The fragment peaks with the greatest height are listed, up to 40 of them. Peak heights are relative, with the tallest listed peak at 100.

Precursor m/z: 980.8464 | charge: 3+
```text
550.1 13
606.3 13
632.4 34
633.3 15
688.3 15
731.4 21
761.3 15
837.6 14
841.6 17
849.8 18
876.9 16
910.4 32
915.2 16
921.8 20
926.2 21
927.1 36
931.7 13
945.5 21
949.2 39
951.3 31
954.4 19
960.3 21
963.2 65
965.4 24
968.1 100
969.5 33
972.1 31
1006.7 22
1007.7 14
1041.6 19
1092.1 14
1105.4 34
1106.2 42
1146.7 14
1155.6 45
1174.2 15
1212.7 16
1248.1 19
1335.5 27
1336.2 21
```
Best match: (tmt)-TSRPEN(deam)AIIYSNNEDFQVGQAK(tmt) (0.25) or (tmt)-TSRPENAIIYSN(deam)NEDFQVGQAK(tmt) (0.05) or (tmt)-TSRPENAIIYSNN(deam)EDFQVGQAK(tmt) (0.05) or something unlisted (0.65)
Localization is not certain.
Precursor neutral mass: 2939.517 Da
Annotated peaks (best match): 632.4 y4 | 731.4 y5 | 1006.7 y7 | 921.8 y14++ | 1212.7 b9 | 688.3 b10++ | 910.4 b14++ | 968.1 b15++ | 1041.6 b16++ | 1105.4 b17++ | 1248.1 b20++ | 633.3 y4 iso1 | 1007.7 y7 iso1

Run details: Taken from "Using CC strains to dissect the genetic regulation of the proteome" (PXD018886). The analysed material came from Mus musculus. Sample conditions: material: liver; strain: Collaborative Cross inbred strains (mixed); mixed: 10 Collaborative Cross mice of both sexes plus pooled reference channel. The proteins were cleaved with trypsin. Instrument: Orbitrap Fusion Lumos (fragmentation by CID). MS2 resolution: low (0.5 m/z tolerance).